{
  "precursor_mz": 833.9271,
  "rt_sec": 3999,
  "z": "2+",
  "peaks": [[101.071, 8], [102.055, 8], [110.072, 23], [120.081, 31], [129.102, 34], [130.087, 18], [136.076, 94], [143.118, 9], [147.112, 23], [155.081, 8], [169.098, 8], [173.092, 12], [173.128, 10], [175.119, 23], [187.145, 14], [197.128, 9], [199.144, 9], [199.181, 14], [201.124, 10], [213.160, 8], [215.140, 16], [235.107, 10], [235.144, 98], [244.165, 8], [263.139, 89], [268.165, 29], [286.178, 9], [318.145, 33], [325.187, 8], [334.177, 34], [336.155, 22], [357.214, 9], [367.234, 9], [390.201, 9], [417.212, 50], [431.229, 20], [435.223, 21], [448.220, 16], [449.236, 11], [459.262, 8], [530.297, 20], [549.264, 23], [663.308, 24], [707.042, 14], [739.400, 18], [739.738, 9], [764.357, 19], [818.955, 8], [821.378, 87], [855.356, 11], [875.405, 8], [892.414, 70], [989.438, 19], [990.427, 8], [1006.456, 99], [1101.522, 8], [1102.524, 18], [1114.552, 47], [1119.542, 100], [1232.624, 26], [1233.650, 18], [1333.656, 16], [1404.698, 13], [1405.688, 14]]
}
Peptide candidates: {"VYATILNAGTNTD[Dehydrated]GFK": 0.85}
Mods: dehydration on D13; Chemical formula: C75H115N19O24; Calculated mass: 1665.8362 Da; Precursor error: +2.0 ppm; Protein: Fatty acid synthase (FASN, P49327); Protein positions: 242-257; Species: Homo sapiens; Measured neutral mass: 1665.840 Da
Fragment ions:
1119.54	y11
1006.46	y10
235.14	a2
136.08	immonium Y
263.14	b2
821.38	y8
892.41	y9
417.21	b4-H2O
334.18	b3
129.10	y1-H2O
318.15	internal-YAT-H2O
120.08	immonium F
268.17	internal-ATI-H2O
1232.62	y12
663.31	y6
549.26	y5
147.11	y1
336.16	internal-YAT
435.22	b4
530.30	b5-H2O
764.36	y7
989.44	y10-NH3
130.09	y1-NH3
1102.52	y11-NH3
215.14	internal-TI
448.22	y4
187.15	internal-TI-CO
1404.70	y14
173.09	internal-AT
449.24	internal-YATI
235.11	internal-YA
197.13	internal-TI-H2O
286.18	internal-ATI
155.08	internal-AT-H2O
1101.52	y11-H2O

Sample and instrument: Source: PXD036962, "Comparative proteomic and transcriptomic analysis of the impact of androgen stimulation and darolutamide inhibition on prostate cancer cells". Taxon: Homo sapiens. VCaP cells lysed in 5% SDS, trypsin digestion (S-trap), high-pH reverse phase fractionation into 6 fractions, 2 h nanoLC-MS/MS on Q Exactive Plus, label-free quantification with MaxQuant. Enzymatic digestion was performed using trypsin. Acquisition: HCD on Q Exactive Plus.